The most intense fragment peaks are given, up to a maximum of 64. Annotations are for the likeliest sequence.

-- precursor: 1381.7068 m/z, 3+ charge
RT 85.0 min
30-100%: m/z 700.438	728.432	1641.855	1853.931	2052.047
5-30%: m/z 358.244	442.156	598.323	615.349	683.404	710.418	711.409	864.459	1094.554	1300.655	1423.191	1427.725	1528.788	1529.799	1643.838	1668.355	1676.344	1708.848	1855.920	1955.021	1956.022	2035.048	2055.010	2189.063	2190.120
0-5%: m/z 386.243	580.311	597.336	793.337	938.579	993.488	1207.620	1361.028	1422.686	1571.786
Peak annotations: 358.244 is a4, 386.243 is b4, 442.156 is internal PNDD, 597.336 is b6-H2O, 598.323 is b6-NH3, 615.349 is b6, 700.438 is a7, 710.418 is b7-H2O, 711.409 is b7-NH3, 728.432 is b7, 864.459 is y7, 938.579 is b9, 993.488 is y8, 1094.554 is y9, 1207.620 is y10, 1422.686 is y25^2+, 1427.725 is y12, 1528.788 is y13, 1529.799 is y13 M+1, 1641.855 is y14, 1853.931 is b17, 1955.021 is b18, 1956.022 is b18 M+1, 2052.047 is y18, 2189.063 is y19
Ranking:
#1 KGSITQIPILTM[+15.9949]PNDDITHPTPDLTGYITEGQIYIDR - 90%
Modified residues: oxidation on M12
Theoretical neutral mass: 4142.0882 Da
Explained intensity: 74%
Bonds covered: 15 of 36
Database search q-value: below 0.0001
Neutral mass: 4142.099 Da

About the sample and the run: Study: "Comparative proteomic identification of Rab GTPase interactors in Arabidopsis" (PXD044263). Source species: Arabidopsis thaliana. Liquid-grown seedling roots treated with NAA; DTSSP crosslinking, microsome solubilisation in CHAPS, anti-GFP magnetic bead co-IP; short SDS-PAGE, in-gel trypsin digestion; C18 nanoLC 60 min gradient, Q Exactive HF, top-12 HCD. Conditions of this sample: strain: Col-0; material: roots; treatment: naphthyl acetic acid; dose: 5 µM; time: 3 days after treatment (17 days growth); medium: 0.3x Murashige and Skoog, 1% sucrose, liquid; extract: anti-GFP co-immunoprecipitation of crosslinked microsomes. Enzymatic digestion was performed using trypsin.